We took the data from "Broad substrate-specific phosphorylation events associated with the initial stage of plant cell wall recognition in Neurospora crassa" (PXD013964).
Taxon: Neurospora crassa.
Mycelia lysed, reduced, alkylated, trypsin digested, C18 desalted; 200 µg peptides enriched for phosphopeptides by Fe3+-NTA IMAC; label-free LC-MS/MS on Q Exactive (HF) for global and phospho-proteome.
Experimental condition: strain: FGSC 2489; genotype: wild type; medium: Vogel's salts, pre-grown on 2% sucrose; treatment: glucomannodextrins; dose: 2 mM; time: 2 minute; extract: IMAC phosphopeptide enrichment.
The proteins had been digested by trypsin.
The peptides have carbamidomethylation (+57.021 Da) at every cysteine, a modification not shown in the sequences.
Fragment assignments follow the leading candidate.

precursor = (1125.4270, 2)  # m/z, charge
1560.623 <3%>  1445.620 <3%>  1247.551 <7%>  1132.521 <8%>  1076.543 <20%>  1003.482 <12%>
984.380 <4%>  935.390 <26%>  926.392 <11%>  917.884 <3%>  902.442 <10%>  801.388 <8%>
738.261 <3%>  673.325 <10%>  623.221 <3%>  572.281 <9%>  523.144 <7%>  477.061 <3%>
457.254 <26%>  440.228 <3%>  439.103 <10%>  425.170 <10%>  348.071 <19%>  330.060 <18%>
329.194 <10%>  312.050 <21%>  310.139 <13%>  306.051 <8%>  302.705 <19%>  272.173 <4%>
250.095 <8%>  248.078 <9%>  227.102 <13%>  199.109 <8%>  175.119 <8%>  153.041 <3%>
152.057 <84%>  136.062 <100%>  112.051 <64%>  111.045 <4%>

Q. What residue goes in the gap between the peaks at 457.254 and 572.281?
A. They sit 115.027 apart, and that matches aspartate (D) (residue mass 115.027).

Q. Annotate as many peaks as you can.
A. y4 (457.254), y9 (1003.482), y6 (673.325), y3 (329.194), y8 (902.442), y5 (572.281), y10 (1132.521), y1 (175.119), y7 (801.388), y11 (1247.551), int(PET(ph)D) (523.144), y17-H3PO4++ (984.380), y2 (272.173), y14-H3PO4 (1560.623), y4-NH3 (440.228), y13-H3PO4 (1445.620)

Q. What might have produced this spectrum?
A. LAPET(ph)DS(ph)EDETTQTDQGPR [0.99]

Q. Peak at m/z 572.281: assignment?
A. The m/z 572.281 peak is y5, meaning the last 5 residues (DQGPR), charge 1+.